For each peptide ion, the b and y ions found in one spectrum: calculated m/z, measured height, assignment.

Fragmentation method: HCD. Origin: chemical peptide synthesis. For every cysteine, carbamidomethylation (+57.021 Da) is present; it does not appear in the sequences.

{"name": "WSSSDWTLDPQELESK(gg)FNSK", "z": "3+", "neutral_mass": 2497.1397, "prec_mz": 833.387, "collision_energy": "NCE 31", "ms2": [[710.857,100,"y11²⁺"],[1420.707,78,"y11"],[824.426,72,"y6"],[953.469,70,"y7"],[1066.553,58,"y8"],[1195.595,49,"y9"],[495.256,40,"y4"],[1078.448,27,"b9"],[274.119,25,"b2"],[1535.734,24,"y12"],[348.188,23,"y3"],[737.394,18,"y5"],[234.145,15,"y2"],[563.210,15,"b5"],[768.370,15,"y12²⁺"],[1323.654,11,"y10"],[147.113,8,"y1"],[448.183,7,"b4"],[850.337,7,"b7"],[875.436,6,"y14²⁺"],[963.421,6,"b8"],[968.476,6,"y15²⁺"],[1648.818,6,"y13"],[533.780,4,"y8²⁺"],[749.289,4,"b6"]]}

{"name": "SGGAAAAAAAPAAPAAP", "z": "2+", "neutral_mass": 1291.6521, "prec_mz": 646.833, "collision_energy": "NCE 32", "ms2": [[116.071,100,"y1"],[699.342,45,"b10"],[628.305,44,"b9"],[187.108,39,"y2"],[938.469,39,"b13"],[355.198,31,"y4"],[557.268,27,"b8"],[344.156,20,"b5"],[486.231,17,"b7"],[415.194,16,"b6"],[594.325,12,"y7"],[867.432,12,"b12"],[202.082,7,"b3"],[273.119,6,"b4"]]}

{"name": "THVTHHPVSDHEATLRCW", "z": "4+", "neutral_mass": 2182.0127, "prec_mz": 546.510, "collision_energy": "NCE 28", "ms2": [[735.843,100,"y12²⁺"],[648.976,65,"y16³⁺"],[357.178,44,"b6²⁺"],[459.881,44,"b12³⁺"],[806.398,41,"y6"],[239.114,40,"b2"],[490.898,38,"y12³⁺"],[735.361,38,"y5"],[483.560,35,"b13³⁺"],[576.289,26,"b5"],[416.867,24,"b11³⁺"],[624.797,24,"b11²⁺"],[536.584,23,"y13³⁺"],[556.268,22,"b10²⁺"],[338.182,15,"b3"],[634.313,15,"y4"],[935.440,15,"y7"],[713.348,14,"b6"],[615.953,13,"y15³⁺"],[517.243,9,"b14³⁺"],[687.317,9,"y11²⁺"],[637.783,8,"y10²⁺"],[804.373,7,"y13²⁺"],[205.097,6,"y1"],[536.753,6,"y8²⁺"],[368.184,5,"y5²⁺"],[582.271,5,"y14³⁺"],[689.318,5,"b12²⁺"],[365.128,4,"y2"],[439.230,4,"b4"],[468.224,3,"y7²⁺"],[606.971,3,"b16³⁺"],[1111.528,3,"b10"],[288.648,2,"b5²⁺"],[358.171,2,"y8³⁺"]]}

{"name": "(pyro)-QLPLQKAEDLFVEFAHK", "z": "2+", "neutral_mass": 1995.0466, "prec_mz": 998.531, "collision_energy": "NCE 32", "ms2": [[322.176,100,"b3"],[284.172,94,"y2"],[1305.647,82,"y11"],[990.541,57,"y8"],[886.473,48,"y15²⁺"],[502.277,47,"y4"],[355.209,42,"y3"],[631.320,41,"y5"],[1433.742,40,"y12"],[1234.610,36,"y10"],[877.457,35,"y7"],[762.451,31,"b7"],[1105.568,28,"y9"],[730.388,26,"y6"],[435.260,25,"b4"],[1006.520,17,"b9"],[717.375,14,"y12²⁺"],[891.493,14,"b8"],[563.319,12,"b5"],[147.113,10,"y1"],[781.404,9,"y13²⁺"],[1119.604,7,"b10"],[1266.673,7,"b11"],[1561.801,7,"y13"],[633.840,6,"b11²⁺"],[1494.784,6,"b13"],[560.306,5,"b10²⁺"],[837.946,5,"y14²⁺"],[683.374,3,"b12²⁺"],[925.478,3,"b16²⁺"],[1712.889,3,"b15"]]}